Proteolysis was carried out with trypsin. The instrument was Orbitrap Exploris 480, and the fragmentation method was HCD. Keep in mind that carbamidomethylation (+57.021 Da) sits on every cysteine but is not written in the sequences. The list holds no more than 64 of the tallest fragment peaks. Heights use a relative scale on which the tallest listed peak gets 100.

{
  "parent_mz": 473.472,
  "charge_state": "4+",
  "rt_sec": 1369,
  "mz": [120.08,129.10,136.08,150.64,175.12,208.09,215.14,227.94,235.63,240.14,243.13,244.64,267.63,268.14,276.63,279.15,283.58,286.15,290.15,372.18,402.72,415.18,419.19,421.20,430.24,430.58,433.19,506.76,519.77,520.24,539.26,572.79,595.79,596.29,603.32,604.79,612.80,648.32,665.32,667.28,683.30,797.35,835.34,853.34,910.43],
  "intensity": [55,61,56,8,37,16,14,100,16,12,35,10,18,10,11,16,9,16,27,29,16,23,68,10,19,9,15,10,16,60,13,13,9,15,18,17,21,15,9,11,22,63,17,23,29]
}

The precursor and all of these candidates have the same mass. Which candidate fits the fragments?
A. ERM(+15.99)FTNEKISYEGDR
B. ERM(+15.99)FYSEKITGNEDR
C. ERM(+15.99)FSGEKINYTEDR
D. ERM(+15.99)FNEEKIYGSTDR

(C)
Tally of matched b and y ions: 4 for A, 5 for B, 14 for C and 4 for D.

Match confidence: 99%
Peak annotations:
120.08 → immonium F
136.08 → immonium Y
175.12 → y1
208.09 → b3-H2O^2
268.14 → b2-H2O
286.15 → b2
290.15 → y2
415.18 → b3-H2O
419.19 → y3
433.19 → b3
519.77 → y8^2
520.24 → y4
539.26 → b9-NH3^2
595.79 → b10-H2O^2
596.29 → b10-NH3^2
604.79 → b10^2
612.80 → y10^2
667.28 → b5
683.30 → y5
797.35 → y6
835.34 → b7-H2O
853.34 → b7
910.43 → y7